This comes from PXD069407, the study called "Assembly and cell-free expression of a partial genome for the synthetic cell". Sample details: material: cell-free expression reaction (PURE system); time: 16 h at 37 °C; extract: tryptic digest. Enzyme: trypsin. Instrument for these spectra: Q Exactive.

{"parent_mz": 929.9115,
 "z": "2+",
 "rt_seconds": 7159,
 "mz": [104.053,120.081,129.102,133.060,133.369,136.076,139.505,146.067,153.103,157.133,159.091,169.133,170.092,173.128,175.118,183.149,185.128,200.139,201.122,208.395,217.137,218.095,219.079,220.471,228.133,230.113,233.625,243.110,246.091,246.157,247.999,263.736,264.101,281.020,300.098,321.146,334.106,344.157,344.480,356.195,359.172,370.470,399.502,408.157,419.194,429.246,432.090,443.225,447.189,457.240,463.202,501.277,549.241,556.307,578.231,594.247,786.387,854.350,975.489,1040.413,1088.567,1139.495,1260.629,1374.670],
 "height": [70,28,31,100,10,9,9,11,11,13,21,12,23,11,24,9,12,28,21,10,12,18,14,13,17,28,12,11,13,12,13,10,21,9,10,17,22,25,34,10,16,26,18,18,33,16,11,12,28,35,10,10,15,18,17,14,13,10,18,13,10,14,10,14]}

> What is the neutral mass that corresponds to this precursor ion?
1857.808 Da. Working: subtract the proton mass 1.00728 from the m/z, then multiply by 2.

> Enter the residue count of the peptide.
It contains 15 residues.

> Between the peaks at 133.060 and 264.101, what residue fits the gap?
The peaks are 131.041 apart, matching methionine (M) with residue mass 131.040.

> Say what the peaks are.
133.060 [y1 +N], 264.101 [y2 +M], 219.079 [b2 +MS], 334.106 [b3 +D], 447.189 [b4 +I], 578.231 [b5 +M], 854.350 [b7 +FE], 1040.413 [b8 +W], 1139.495 [b9 +V], 246.091 [y2-H2O], 359.172 [y3-H2O], 419.194 [a4], 344.157 [internal TQN], 356.195 [internal QNI], 408.157 [internal MFE], 443.225 [internal VTQN], 457.240 [internal TQNI], 104.053 [M immonium], 120.081 [F immonium], 159.091 [W immonium]

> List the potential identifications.
MSDIMFEWVTQNIMN, 99%

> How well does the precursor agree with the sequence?
Expected m/z 929.9123; deviation -0.8 ppm.